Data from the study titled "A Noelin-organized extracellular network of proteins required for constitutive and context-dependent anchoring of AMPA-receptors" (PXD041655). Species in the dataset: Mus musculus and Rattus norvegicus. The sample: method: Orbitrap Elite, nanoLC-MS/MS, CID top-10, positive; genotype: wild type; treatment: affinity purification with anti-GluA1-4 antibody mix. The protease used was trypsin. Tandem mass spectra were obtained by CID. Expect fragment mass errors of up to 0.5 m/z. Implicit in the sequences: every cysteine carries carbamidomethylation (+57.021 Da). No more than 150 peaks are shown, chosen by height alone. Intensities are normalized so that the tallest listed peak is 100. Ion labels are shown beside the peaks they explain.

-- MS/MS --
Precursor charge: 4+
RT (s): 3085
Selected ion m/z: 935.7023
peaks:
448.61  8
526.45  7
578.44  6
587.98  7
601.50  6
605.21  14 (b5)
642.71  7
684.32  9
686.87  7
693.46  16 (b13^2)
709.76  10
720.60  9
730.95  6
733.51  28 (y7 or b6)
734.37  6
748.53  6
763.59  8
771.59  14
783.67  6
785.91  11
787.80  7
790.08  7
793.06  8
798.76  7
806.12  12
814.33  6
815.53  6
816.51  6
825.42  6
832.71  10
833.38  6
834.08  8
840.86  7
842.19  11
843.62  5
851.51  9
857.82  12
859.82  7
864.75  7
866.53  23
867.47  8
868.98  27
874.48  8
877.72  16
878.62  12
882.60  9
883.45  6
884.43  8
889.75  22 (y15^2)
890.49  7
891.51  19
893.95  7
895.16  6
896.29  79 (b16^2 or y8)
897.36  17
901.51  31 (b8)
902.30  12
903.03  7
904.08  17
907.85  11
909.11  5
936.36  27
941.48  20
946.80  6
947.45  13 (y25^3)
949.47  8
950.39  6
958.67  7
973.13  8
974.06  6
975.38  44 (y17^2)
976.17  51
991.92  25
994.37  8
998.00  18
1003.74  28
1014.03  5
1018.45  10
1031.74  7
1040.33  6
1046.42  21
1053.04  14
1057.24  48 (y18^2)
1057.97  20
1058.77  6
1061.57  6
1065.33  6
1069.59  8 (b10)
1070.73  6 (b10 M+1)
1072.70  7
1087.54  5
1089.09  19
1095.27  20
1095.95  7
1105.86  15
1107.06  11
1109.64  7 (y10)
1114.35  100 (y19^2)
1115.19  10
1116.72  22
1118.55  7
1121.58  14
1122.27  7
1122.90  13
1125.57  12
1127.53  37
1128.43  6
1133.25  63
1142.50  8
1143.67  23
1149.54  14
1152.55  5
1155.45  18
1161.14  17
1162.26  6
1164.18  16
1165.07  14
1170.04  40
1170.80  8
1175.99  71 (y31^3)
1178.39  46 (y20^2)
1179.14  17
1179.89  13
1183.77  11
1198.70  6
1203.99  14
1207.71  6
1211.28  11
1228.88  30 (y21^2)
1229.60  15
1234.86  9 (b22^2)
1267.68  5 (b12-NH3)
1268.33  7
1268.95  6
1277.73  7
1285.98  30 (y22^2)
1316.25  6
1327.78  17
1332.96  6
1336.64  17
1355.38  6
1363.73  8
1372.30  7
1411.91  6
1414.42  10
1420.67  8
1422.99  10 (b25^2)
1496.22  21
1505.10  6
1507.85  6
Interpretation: NTQNFKPAPATNTQNYATYREGYNVYGTESVKI, 99%
Modified residues: none; Mass error: -3.0 ppm; Intensity explained: 29%; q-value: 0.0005